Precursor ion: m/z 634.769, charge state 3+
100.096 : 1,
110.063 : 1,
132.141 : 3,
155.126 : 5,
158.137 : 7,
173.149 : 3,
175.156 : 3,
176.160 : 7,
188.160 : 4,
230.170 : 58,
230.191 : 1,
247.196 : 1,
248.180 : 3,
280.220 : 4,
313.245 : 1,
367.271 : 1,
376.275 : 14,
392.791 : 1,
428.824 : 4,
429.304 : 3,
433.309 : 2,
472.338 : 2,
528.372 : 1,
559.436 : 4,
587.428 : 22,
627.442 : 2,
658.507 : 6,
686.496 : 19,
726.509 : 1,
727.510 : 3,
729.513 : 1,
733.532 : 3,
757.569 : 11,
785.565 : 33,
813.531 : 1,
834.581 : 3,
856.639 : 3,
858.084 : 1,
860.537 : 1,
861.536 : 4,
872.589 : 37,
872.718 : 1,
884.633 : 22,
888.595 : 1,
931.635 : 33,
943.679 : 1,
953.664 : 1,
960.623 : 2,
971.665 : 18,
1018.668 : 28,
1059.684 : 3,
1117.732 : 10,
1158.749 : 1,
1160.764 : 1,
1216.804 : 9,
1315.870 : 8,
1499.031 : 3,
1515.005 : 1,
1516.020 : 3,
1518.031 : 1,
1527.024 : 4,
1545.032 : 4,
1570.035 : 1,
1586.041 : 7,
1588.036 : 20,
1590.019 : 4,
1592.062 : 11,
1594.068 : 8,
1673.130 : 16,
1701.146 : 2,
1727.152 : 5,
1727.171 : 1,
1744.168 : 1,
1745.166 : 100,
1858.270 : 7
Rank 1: [TMT6plex]-K[TMT6plex]VVVSPTK[TMT6plex]K[TMT6plex] - 0.99
Modified residues: a TMT 6/10/11-plex tag on the N-terminus, a TMT 6/10/11-plex tag on K1, a TMT 6/10/11-plex tag on K8 and a TMT 6/10/11-plex tag on K9 | Chemical formula: C77[13C]16H164N16[15N]4O20 | Theoretical neutral mass: 1901.2849 Da | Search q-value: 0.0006 | Protein match: Nucleolin (NCL, P19338) | Protein positions: 63-71 | Protein's organism: Homo sapiens | Measured neutral mass: 1901.285 Da
Assigned peaks: whole tag (230.170), b3 (785.565), y4 (931.635), y5 (1018.668), b1 (587.428), b4 (884.633), b2 (686.496), b5 (971.665), y1 (376.275), a3 (757.569), y6 (1117.732), y7 (1216.804), y8 (1315.870), a2 (658.507), b8 (1527.024), a1 (559.436), y2 (733.532), a4 (856.639), a8 (1499.031), y3 (834.581), y2++ (367.271)

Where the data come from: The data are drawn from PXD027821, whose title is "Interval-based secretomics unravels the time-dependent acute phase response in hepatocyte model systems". The sample was sourced from Homo sapiens. The study measures time-resolved protein secretion of the hepatocyte cell lines HepG2 and HepaRG after acute-phase stimulation with IL1b or IL6, using short serum-free collection windows over several days. It also tests ADAM and matrix metalloprotease inhibitors, such as TAPI-0, for their effect on cell surface shedding. Samples were multiplexed with TMT labels. Sample conditions: material: secretome (cell culture supernatant). Peptides were produced with trypsin as the protease. Instrument of acquisition: Q Exactive.